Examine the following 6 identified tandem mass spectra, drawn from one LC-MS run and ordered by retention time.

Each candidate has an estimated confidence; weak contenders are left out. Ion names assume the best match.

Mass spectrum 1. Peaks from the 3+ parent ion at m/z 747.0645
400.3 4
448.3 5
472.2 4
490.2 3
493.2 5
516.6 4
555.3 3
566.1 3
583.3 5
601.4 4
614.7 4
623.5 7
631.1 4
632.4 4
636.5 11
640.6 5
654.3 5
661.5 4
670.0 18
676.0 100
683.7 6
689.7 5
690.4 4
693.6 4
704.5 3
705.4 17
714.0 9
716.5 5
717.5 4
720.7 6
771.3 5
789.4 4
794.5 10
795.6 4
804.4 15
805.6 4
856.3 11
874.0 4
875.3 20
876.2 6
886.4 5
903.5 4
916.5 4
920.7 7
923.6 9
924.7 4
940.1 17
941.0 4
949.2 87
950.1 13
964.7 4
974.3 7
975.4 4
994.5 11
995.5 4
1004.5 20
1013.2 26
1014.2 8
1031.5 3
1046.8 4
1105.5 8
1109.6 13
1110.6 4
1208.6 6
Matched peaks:
- 693.6: y6
- 794.5: y7 +T
- 923.6: y8 +E
- 994.5: y9 +A
- 1109.6: y10 +D
- 1208.6: y11 +V
- 640.6: y12(2+) +A
- 704.5: y13(2+) +K
- 856.3: y16(2+) +TTT
- 920.7: y17(2+) +E
- 949.2: y18(2+) +G
- 1013.2: y19(2+) +K
- 676.0: y19(3+)
- 400.3: b4
- 623.5: b12(2+)
- 874.0: b17(2+)
- 940.1: y18-18(2+)
- 804.4: a8
- 795.6: y7 13C
- 924.7: y8 13C
- 995.5: y9 13C
- 1110.6: y10 13C
Best hit: TLKGETTTKAVDAETAEKAFK [0.99]
Modified residues: none; Elemental formula: C97H163N25O35; Matched intensity: 57%; Cleavages seen: 13 of 20; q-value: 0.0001

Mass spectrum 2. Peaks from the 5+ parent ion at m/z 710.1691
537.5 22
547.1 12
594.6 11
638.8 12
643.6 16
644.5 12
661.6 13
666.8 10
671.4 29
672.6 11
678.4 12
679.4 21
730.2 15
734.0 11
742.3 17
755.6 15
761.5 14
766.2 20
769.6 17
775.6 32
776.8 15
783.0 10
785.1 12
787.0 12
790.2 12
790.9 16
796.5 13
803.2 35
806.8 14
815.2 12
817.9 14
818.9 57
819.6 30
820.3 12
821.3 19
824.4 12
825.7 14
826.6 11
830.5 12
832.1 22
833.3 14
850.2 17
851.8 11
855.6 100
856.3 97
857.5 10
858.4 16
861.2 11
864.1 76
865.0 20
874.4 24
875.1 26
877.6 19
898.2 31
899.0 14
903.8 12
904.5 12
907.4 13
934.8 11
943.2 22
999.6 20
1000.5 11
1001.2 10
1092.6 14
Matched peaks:
- 671.4: y6
- 742.3: y7 +A
- 855.6: y8 +I
- 877.6: y16(2+)
- 943.2: y17(2+) +M
- 775.6: b13(2+)
- 672.6: y6 13C
Best hit: KFLVHNVKELEVLLMCNKSYCAEIAHNVSSK [0.90]

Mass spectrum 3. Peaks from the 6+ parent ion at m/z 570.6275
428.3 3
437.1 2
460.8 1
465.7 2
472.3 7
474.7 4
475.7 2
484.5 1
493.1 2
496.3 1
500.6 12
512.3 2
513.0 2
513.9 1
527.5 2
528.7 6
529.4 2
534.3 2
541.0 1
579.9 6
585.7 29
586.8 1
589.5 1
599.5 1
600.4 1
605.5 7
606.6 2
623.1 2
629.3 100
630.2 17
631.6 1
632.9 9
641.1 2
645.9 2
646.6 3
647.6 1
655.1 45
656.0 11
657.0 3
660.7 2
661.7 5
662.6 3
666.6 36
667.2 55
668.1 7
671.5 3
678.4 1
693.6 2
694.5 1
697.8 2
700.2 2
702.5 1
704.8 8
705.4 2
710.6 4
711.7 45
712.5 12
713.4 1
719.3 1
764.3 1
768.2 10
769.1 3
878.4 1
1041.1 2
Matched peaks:
- 671.5: y6
- 428.3: y8(2+) +IA
- 585.7: y16(3+)
- 629.3: y17(3+) +M
- 666.6: y18(3+) +L
- 605.5: b10(2+)
- 655.1: b11(2+) +V
- 711.7: b12(2+) +L
- 768.2: b13(2+) +L
- 704.8: y13(2+) or y19(3+)
Best hit: FLVHNVKELEVLLMCNKSYCAEIAHNVSSK [0.90]

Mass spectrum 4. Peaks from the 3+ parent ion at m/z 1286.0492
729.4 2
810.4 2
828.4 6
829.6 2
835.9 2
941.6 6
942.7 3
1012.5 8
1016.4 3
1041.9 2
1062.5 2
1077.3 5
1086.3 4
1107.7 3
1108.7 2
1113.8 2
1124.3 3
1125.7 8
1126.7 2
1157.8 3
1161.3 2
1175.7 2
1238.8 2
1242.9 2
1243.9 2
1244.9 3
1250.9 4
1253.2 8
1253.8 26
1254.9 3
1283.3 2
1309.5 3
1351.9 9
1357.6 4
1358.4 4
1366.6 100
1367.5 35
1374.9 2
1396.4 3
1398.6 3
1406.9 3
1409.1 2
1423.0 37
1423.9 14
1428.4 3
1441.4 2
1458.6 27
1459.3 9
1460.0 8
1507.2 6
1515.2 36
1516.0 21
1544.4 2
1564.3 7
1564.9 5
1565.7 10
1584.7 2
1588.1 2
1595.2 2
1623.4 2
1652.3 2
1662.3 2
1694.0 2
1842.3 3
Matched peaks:
- 1041.9: y18(2+)
- 1077.3: y19(2+) +A
- 1161.3: y21(2+) +PA
- 1253.2: y23(2+) +PS
- 1366.6: y25(2+) +PE
- 1423.0: y26(2+) +L
- 1458.6: y27(2+) +A
- 1515.2: y28(2+) +L
- 729.4: b7
- 828.4: b8 +V
- 941.6: b9 +L
- 1012.5: b10 +A
- 1125.7: b11 +L
- 1351.9: b13 +PE
- 1107.7: b11-18
- 1108.7: b11-18 13C
- 1126.7: b11 13C
Best hit: LSAEAEKVLALPEPSPAAPTLRSELELTLGKLEQVR [0.90]
Modified residues: none; Elemental formula: C171H291N45O55; Matched intensity: 53%; Cleavages seen: 9 of 35; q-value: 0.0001

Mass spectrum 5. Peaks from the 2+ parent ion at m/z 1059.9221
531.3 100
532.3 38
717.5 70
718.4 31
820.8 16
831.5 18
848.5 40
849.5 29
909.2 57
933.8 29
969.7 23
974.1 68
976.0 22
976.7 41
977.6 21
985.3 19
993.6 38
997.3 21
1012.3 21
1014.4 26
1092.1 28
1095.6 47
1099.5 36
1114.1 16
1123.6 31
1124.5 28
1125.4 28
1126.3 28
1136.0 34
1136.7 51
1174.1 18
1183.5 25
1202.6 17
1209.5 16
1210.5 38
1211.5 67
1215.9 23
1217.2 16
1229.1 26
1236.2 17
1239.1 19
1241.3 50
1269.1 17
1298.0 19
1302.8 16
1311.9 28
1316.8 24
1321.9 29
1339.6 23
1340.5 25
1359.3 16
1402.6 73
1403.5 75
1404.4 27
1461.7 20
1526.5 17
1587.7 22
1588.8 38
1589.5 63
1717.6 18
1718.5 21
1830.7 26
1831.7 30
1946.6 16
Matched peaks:
- 531.3: y4
- 717.5: y5 +W
- 848.5: y6 +M
- 976.7: y7 +Q
- 1123.6: y8 +F
- 1210.5: y9 +S
- 1339.6: y10 +E
- 1402.6: b12
- 1588.8: b13 +W
- 1717.6: b14 +E
- 1830.7: b15 +L
- 831.5: y6-17
- 909.2: b8 or y15(2+)
- 532.3: y4 13C
- 718.4: y5 13C
- 977.6: y7 13C
- 1403.5: b12 13C
- 1718.5: b14 13C
- 1831.7: b15 13C
Best hit: [+42.0106]-MEGCMGEESFQMWELNR [0.90]

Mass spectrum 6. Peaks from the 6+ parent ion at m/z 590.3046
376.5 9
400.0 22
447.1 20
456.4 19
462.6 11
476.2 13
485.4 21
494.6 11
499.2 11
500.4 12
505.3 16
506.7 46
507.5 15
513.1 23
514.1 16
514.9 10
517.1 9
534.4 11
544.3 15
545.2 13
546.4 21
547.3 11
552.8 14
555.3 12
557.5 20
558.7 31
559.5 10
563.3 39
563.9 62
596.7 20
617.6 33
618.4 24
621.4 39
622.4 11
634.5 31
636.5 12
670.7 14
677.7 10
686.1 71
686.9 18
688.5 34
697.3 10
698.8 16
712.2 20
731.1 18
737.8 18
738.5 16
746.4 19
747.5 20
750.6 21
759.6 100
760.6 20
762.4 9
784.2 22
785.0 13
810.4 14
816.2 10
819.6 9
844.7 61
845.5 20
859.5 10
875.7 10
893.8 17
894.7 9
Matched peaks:
- 563.9: y10(2+)
- 621.4: y11(2+) +D
- 686.1: y12(2+) +E
- 759.6: y13(2+) +F
- 688.5: y18(3+)
- 505.3: b5
- 746.4: b8 +IGA
- 859.5: b9 +L
- 819.6: b16(2+)
Best hit: FQSAAIGALQEASEAYLVGLFEDTNLCAIHAKR [0.90]

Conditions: The sample originates from Homo sapiens. The sample: material: cancer cells. The protease used was trypsin. Fragment spectra were generated by CID and measured on LTQ Orbitrap Velos. Fragment tolerance: 0.5 m/z.